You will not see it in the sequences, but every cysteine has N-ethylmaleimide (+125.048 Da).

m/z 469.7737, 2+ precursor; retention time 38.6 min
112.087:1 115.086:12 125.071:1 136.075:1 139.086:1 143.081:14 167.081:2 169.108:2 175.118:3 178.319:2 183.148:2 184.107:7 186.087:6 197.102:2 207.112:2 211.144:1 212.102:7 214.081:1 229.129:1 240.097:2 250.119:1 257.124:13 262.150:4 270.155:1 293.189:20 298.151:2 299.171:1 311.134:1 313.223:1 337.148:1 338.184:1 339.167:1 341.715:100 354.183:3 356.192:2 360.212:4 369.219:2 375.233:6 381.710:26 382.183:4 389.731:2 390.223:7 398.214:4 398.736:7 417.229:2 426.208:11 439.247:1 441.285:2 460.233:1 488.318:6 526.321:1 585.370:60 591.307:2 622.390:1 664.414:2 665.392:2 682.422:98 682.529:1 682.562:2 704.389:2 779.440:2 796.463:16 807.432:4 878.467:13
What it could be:
1. AANPPLLSR 0.99
PTMs: none; Monoisotopic mass: 937.5345 Da; Precursor mass error: -1.8 ppm; Bonds covered: 7 of 8; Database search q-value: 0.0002; Residues the ladder does not order: none
Fragment ions:
- 175.118: y(1)
- 262.150: y(2)
- 375.233: y(3)
- 488.318: y(4)
- 585.370: y(5)
- 293.189: y(5)(2+)
- 682.422: y(6)
- 341.715: y(6)(2+)
- 796.463: y(7)
- 398.736: y(7)(2+)
- 143.081: b(2)
- 257.124: b(3)
- 664.414: y(6)-H2O
- 665.392: y(6)-NH3
- 779.440: y(7)-NH3
- 389.731: y(7)-H2O(2+)
- 390.223: y(7)-NH3(2+)
- 125.071: b(2)-H2O
- 240.097: b(3)-NH3
- 337.148: b(4)-NH3
- 115.086: a(2)
- 229.129: a(3)
- 183.148: internal PL-CO
- 184.107: internal NP-CO
- 186.087: internal AN
- 211.144: internal PL
- 212.102: internal NP
- 112.087: Imm-R-NH3

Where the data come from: Organisms in this study: Yarrowia lipolytica and Rhodotorula toruloides. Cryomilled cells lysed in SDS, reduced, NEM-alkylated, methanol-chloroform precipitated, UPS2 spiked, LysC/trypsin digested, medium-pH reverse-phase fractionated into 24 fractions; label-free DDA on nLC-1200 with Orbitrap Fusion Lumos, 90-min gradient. Experimental condition: strain: IFO0880; material: cells; method: label-free data-dependent acquisition, Orbitrap Fusion Lumos. Digest: trypsin. Ion dissociation was performed by HCD.